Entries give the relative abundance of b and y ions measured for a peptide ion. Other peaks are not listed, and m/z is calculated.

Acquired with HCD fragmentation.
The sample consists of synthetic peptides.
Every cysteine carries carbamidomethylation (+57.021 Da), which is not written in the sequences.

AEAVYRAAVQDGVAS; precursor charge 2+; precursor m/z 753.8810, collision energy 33
1231.607 <100%> = b12,
272.124 <77%> = b3,
931.500 <70%> = b9,
201.087 <63%> = b2,
832.431 <48%> = b8,
177.087 <34%> = y2,
1059.558 <32%> = b10,
1174.585 <30%> = b11,
690.357 <17%> = b6,
1330.675 <16%> = b13,
761.394 <15%> = b7,
371.193 <12%> = b4,
616.307 <11%> = b12++,
106.050 <10%> = y1,
1136.569 <9%> = y11,
416.719 <5%> = b8++,
587.796 <5%> = b11++,
530.283 <4%> = b10++,
973.506 <4%> = y10,
466.253 <3%> = b9++,
576.262 <3%> = y6,
1235.638 <3%> = y12,
1306.675 <3%> = y13,
534.256 <2%> = b5,
701.360 <2%> = b14++,
276.155 <1%> = y3,
381.201 <1%> = b7++,
448.204 <1%> = y5

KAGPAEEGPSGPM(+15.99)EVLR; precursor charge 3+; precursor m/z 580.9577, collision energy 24
380.705 <100%> = y6++,
409.215 <72%> = y7++,
501.258 <63%> = y9++,
740.357 <60%> = b8,
760.402 <57%> = y6,
817.424 <39%> = y7,
529.769 <33%> = y10++,
904.456 <30%> = y8,
924.442 <30%> = b10,
981.464 <29%> = b11,
683.336 <23%> = b7,
554.293 <20%> = b6,
516.314 <19%> = y4,
491.235 <12%> = b11++,
175.119 <11%> = y1,
288.203 <11%> = y2,
663.349 <11%> = y5,
387.271 <10%> = y3,
462.725 <9%> = b10++,
1001.508 <9%> = y9,
425.251 <8%> = b5,
419.209 <7%> = b9++,
370.682 <6%> = b8++,
594.290 <6%> = y11++,
677.801 <6%> = b14++,
342.172 <5%> = b7++,
727.335 <5%> = b15++,
771.367 <5%> = y15++,
200.139 <4%> = b2,
613.280 <4%> = b13++,
1058.530 <4%> = y10,
257.161 <3%> = b3,
742.856 <3%> = y14++,
277.650 <2%> = b6++,
452.731 <2%> = y8++,
539.762 <2%> = b12++,
783.877 <2%> = b16++

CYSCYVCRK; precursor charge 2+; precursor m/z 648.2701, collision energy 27
972.439 <100%> = y7,
324.101 <28%> = b2,
885.407 <27%> = y6,
725.376 <23%> = y5,
463.245 <22%> = y3,
486.723 <22%> = y7++,
411.133 <20%> = b3,
562.313 <18%> = y4,
568.255 <13%> = y8++,
575.217 <7%> = b8++,
1135.502 <7%> = y8,
303.214 <6%> = y2,
147.113 <3%> = y1,
443.207 <3%> = y6++,
571.164 <3%> = b4,
833.296 <2%> = b6